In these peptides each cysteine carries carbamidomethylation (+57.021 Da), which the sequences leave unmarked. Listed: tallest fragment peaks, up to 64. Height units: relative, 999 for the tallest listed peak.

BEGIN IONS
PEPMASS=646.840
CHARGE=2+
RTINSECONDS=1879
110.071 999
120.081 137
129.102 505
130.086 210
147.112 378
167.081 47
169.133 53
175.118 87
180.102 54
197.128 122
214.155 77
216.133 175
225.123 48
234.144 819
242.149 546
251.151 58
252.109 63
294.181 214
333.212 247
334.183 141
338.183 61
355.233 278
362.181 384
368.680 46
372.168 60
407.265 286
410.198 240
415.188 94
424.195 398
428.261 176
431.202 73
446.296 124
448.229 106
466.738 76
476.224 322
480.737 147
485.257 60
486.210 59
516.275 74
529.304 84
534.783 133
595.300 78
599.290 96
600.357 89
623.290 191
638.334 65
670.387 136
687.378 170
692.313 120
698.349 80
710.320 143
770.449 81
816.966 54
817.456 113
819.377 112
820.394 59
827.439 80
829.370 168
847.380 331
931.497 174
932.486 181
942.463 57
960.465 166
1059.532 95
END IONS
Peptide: (-17.03)-QIHNFSHLVSK
Estimated confidence: 99%
Mods: cyclisation to pyroglutamate on the N-terminus | Matched intensity: 68% | Bond coverage: 9 of 10 | Source protein: Large subunit GTPase 1 homolog (LSG1, Q9H089) | Protein positions: 356-366 | Protein's organism: Homo sapiens | Residues whose order the peaks leave open: Q1-I2
What each peak is: 110.071 imm(H); 120.081 imm(F); 129.102 y1-H2O; 130.086 y1-NH3; 147.112 y1; 197.128 a2; 216.133 y2-H2O; 225.123 b2; 234.144 y2; 251.151 int(IH); 252.109 int(HN); 333.212 y3; 334.183 a3; 338.183 int(SHL); 362.181 b3; 372.168 int(FSH); 415.188 b7-H2O(2+); 424.195 b7(2+); 446.296 y4; 448.229 a4; 476.224 b4; 480.737 b8(2+); 486.210 int(HNFS); 534.783 y9(2+); 595.300 a5; 623.290 b5; 670.387 y6; 692.313 b6-H2O; 710.320 b6; 817.456 y7; 829.370 b7-H2O; 847.380 b7; 931.497 y8; 942.463 b8-H2O; 960.465 b8; 1059.532 b9

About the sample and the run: Origin (species): Homo sapiens. Conditions of this sample: run type: fraction series; strain: HCCLM3; material: cells; health: hepatocellular carcinoma; method: Q Exactive, data-dependent LC-MS/MS. Fragmentation method: HCD.